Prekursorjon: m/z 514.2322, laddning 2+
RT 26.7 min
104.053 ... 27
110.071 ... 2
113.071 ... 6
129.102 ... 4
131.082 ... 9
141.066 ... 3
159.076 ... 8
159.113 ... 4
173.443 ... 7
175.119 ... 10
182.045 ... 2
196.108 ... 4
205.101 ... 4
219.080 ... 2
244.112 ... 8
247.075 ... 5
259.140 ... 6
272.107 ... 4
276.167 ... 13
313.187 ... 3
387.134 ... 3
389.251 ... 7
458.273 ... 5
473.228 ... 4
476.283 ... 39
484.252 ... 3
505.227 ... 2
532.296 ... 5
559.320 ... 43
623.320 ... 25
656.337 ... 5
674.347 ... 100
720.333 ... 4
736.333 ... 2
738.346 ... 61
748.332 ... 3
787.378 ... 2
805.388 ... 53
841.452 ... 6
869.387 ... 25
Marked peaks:
ion	m/z
y1	175.12
y2	276.17
y3	389.25
y4	476.28
y5	623.32
y6	738.35
y7	869.39
b2	159.08
y2-NH3	259.14
y4-H2O	458.27
y5-CH4SO	559.32
y6-CH4SO	674.35
y6-H2O	720.33
y7-CH4SO	805.39
b2-H2O	141.07
b3-H2O	272.11
b4-H2O	387.13
a2	131.08
precursor-H2O 2+	505.23
int(MD-CO)	219.08
int(MD)	247.08
immonium M	104.05
Hits:
1. GTMDM(ox)SITR | 99%
Modifications: oxidation on M5; Precursor mass error: +2.4 ppm; Explained intensity: 86%; Backbone bonds with an ion: 7 of 8; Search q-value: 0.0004; Protein: Anaphase-promoting complex subunit 1 (ANAPC1, Q9H1A4)

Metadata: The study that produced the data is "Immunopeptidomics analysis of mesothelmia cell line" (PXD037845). The analysed material came from Homo sapiens. Take into account that no protease digestion was applied to these peptides. Tandem mass spectra were obtained on Orbitrap Fusion.